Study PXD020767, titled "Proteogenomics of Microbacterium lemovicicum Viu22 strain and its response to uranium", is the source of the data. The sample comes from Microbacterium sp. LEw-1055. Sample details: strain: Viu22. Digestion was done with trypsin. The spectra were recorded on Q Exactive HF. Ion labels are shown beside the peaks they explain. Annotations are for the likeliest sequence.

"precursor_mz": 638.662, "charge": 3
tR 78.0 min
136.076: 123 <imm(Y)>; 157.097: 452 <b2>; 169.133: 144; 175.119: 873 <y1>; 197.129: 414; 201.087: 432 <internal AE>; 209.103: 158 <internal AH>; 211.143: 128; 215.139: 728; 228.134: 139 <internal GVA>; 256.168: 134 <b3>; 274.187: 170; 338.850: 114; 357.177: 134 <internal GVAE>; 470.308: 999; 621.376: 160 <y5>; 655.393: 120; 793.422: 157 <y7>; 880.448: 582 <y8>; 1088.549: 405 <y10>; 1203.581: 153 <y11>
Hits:
- VGVAEIAADAHSGDVYALR [90%]
Mods: none
Monoisotopic mass: 1912.9643 Da
Bond coverage: 8 of 18
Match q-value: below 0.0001
Measured neutral mass: 1912.964 Da
Stretches of unproven order: V1-G2, A4-A8, A10-H11, G13-D14, V15-L18